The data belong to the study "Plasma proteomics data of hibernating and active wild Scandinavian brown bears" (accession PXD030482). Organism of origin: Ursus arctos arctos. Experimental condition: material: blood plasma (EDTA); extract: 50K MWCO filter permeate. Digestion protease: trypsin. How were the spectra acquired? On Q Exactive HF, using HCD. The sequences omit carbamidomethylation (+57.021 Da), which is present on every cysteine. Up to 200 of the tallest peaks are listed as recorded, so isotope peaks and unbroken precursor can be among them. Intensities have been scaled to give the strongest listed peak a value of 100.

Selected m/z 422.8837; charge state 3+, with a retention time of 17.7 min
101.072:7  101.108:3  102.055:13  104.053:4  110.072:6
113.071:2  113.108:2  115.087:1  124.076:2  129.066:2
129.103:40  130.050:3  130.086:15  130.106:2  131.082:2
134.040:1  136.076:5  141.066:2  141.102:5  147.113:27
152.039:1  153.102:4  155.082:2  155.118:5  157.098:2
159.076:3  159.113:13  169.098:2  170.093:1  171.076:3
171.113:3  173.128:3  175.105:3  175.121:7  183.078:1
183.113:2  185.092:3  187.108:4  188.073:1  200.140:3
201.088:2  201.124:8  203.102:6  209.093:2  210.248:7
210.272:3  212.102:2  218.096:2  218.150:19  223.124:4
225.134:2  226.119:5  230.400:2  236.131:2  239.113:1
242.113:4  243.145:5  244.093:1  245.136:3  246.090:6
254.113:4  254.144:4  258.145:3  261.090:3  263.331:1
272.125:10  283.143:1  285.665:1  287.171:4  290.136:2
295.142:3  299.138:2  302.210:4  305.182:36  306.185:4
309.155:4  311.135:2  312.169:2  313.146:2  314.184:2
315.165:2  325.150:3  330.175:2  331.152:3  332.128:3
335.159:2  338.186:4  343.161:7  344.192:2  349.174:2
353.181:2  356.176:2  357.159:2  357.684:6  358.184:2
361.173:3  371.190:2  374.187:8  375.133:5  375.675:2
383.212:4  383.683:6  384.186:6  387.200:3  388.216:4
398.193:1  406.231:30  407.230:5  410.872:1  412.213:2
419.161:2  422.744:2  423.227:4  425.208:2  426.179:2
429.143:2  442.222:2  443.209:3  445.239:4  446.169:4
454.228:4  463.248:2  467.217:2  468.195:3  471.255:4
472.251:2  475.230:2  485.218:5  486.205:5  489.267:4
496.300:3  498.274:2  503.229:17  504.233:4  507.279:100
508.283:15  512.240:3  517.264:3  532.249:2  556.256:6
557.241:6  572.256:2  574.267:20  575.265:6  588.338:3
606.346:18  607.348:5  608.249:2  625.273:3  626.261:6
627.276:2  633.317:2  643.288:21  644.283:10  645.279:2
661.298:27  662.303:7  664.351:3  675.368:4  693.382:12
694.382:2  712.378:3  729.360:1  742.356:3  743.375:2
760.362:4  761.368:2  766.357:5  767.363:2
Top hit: KNMEASVTTSAK, 0.99
Modified residues: none | Formula: C51H91N15O20S | Backbone bonds with an ion: 10 of 11 | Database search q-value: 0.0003
Fragment annotation:
101.11 → a(1)
102.06 → imm. E
104.05 → imm. M
113.07 → b(2)-H2O^2+
129.10 → y(1)-H2O
130.09 → y(1)-NH3
130.11 → y(1)-H2O iso1
131.08 → internal AS-CO
141.07 → internal AS-H2O
147.11 → y(1)
159.08 → internal AS
159.11 → internal SV-CO
169.10 → internal SV-H2O
183.08 → internal EA-H2O
185.09 → internal TT-H2O
187.11 → internal SV
200.14 → y(2)-H2O
201.09 → internal EA
201.12 → y(2)-NH3
203.10 → internal TT
218.10 → internal NM-CO
218.15 → y(2)
225.13 → b(2)-H2O
226.12 → b(2)-NH3
243.15 → b(2)
245.14 → y(5)-H2O^2+
246.09 → internal NM
254.14 → y(5)^2+
258.15 → internal ASV
261.09 → internal ME
272.13 → internal TTS-H2O
287.17 → y(3)-H2O
290.14 → internal TTS
305.18 → y(3)
306.19 → y(3) iso1
331.15 → b(6)^2+
332.13 → internal MEA
338.19 → y(7)-H2O^2+
356.18 → b(3)-H2O
357.16 → b(3)-NH3
361.17 → internal TTSA
374.19 → b(3)
375.13 → internal NME
388.22 → y(4)-H2O
406.23 → y(4)
407.23 → y(4) iso1
419.16 → internal MEAS
446.17 → internal NMEA
485.22 → b(4)-H2O
486.21 → b(4)-NH3
489.27 → y(5)-H2O
503.23 → b(4)
504.23 → b(4) iso1
507.28 → y(5)
508.28 → y(5) iso1
556.26 → b(5)-H2O
557.24 → b(5)-NH3
574.27 → b(5)
575.27 → b(5) iso1
588.34 → y(6)-H2O
606.35 → y(6)
607.35 → y(6) iso1
643.29 → b(6)-H2O
661.30 → b(6)
662.30 → b(6) iso1
675.37 → y(7)-H2O
693.38 → y(7)
694.38 → y(7) iso1
742.36 → b(7)-H2O
760.36 → b(7)
761.37 → b(7) iso1